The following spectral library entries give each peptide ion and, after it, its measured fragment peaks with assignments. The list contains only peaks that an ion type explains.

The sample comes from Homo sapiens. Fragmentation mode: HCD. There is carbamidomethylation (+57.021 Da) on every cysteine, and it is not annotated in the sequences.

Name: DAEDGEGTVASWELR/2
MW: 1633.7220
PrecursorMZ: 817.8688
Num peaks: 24
159.077 38 a(2)
159.090 8 imm(W)
173.128 12 internal TV-CO
175.119 20 y(1)
183.112 4 internal TV-H2O
187.071 58 b(2)
201.087 6 internal AE
201.124 10 internal TV
245.076 7 internal ED
288.203 22 y(2)
316.112 13 b(3)
417.246 5 y(3)
488.162 9 b(5)
603.327 23 y(4)
690.360 51 y(5)
743.371 9 y(6)-H2O
761.396 84 y(6)
860.456 54 y(7)
961.496 22 y(8)
1001.499 6 y(9)-NH3
1018.530 100 y(9)
1147.578 10 y(10)
1204.597 46 y(11)
1319.615 33 y(12)
Probability correct: 0.99

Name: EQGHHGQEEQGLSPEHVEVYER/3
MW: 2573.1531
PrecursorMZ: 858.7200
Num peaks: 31
101.071 11 imm(Q)
110.072 34 imm(H)
175.119 44 y(1)
186.088 11 internal QG
237.134 9 internal HV
443.179 12 b(8)-H2O(2+)
452.187 19 b(4)
466.236 46 y(7)(2+)
467.227 12 y(3)
566.296 15 y(4)
570.271 9 y(9)-H2O(2+)
571.736 34 b(10)-H2O(2+)
579.278 64 y(9)(2+)
580.735 11 b(10)(2+)
589.256 9 b(5)
600.242 42 b(11)-H2O(2+)
609.251 59 b(11)(2+)
614.285 10 y(10)-NH3(2+)
622.798 38 y(10)(2+)
695.331 61 y(5)
700.801 17 b(13)-NH3(2+)
709.309 10 b(13)(2+)
757.847 12 b(14)(2+)
774.332 10 b(7)
794.399 47 y(6)
852.718 82 p-H2O(3+)
931.453 48 y(7)
993.451 31 y(17)(2+)
1061.984 49 y(18)(2+)
1157.562 100 y(9)
1244.596 55 y(10)
Probability correct: 0.90

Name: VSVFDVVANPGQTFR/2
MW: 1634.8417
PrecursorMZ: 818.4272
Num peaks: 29
120.081 5 imm(F)
159.113 4 a(2)
169.097 4 b(2)-H2O
175.119 4 y(1)
187.107 14 b(2)
199.144 3 internal VV
263.102 6 internal FD
268.165 35 b(3)-H2O
286.173 4 b(3)
314.171 4 internal DVV
334.176 3 internal SVF
362.170 33 internal VFD
405.251 3 a(4)
423.232 6 y(3)
433.243 5 b(4)
449.201 11 internal SVFD
461.239 5 internal VFDV
530.263 25 b(5)-H2O
548.272 18 b(5)
608.309 5 y(5)
629.326 14 b(6)-H2O
647.338 6 b(6)
688.347 6 y(6)-NH3
705.366 100 y(6)
890.447 86 y(8)
989.515 86 y(9)
1088.584 26 y(10)
1203.618 33 y(11)
1350.685 25 y(12)
Probability correct: 0.99

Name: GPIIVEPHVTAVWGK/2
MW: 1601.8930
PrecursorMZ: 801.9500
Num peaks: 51
110.071 2 imm(H)
127.086 16 a(2)
129.102 9 y(1)-H2O
130.086 2 y(1)-NH3
147.113 7 y(1)
155.081 44 b(2)
159.091 7 imm(W)
183.149 10 internal PI-CO
185.164 5 internal IV-CO
186.123 3 y(2)-H2O
204.134 19 y(2)
211.143 5 internal PI
213.159 5 internal IV
235.118 8 internal PH
240.170 22 a(3)
250.154 6 b(3)-H2O
268.165 64 b(3)
324.227 3 internal PII
334.184 2 internal PHV
342.199 2 internal IVE
353.254 32 a(4)
381.248 27 b(4)
390.212 28 y(3)
449.249 3 y(8)(2+)
452.321 14 a(5)
463.229 2 internal VEPH
480.316 18 b(5)
489.280 6 y(4)
497.775 18 y(9)(2+)
506.273 11 internal PHVTA
553.290 12 y(10)-H2O(2+)
560.320 6 y(5)
581.363 9 a(6)
605.339 21 internal PHVTAV
609.361 12 b(6)
611.830 6 y(11)(2+)
661.365 17 y(6)
668.373 18 y(12)(2+)
760.436 11 y(7)
897.495 11 y(8)
942.532 5 b(9)
994.544 100 y(9)
1105.579 9 y(10)-H2O
1114.629 6 b(11)
1123.583 38 y(10)
1213.680 14 b(12)
1222.654 52 y(11)
1317.733 2 y(12)-H2O
1335.736 16 y(12)
1399.765 8 b(13)
1448.817 6 y(13)
Probability correct: 0.99

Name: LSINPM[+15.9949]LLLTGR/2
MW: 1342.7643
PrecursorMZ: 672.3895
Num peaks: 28
173.128 28 a(2)
175.119 7 y(1)
183.113 13 b(2)-H2O
201.123 32 b(2)
232.139 8 y(2)
296.197 22 b(3)-H2O
297.156 2 internal SIN-H2O
314.207 1 b(3)
315.166 11 internal SIN
316.163 2 y(3)-NH3
333.188 14 y(3)
358.181 6 internal PM[+15.9949]L
359.138 1 internal NPM[+15.9949]
410.241 2 y(7)(2+)
426.768 12 y(8)-CH4SO(2+)
428.250 5 b(4)
458.767 50 y(8)(2+)
471.262 3 internal PM[+15.9949]LL
508.275 1 b(5)-NH3
559.356 20 y(5)
655.314 1 b(6)-NH3
755.475 10 y(7)-CH4SO
819.474 9 y(7)
852.529 100 y(8)-CH4SO
916.527 56 y(8)
966.571 33 y(9)-CH4SO
1013.547 1 y(9)-NH3
1030.570 15 y(9)
Probability correct: 0.99

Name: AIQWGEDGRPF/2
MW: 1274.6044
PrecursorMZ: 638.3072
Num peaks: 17
120.081 42 imm(F)
157.134 59 a(2)
159.091 7 imm(W)
166.085 3 y(1)
185.128 40 b(2)
187.071 4 internal GE
242.149 7 internal IQ
263.139 27 y(2)
313.187 45 b(3)
476.262 42 y(4)
537.244 64 y(9)-H2O(2+)
591.290 33 y(5)
720.329 16 y(6)
777.351 95 y(7)
963.430 100 y(8)
1013.483 6 b(9)
1091.486 23 y(9)
Probability correct: 0.99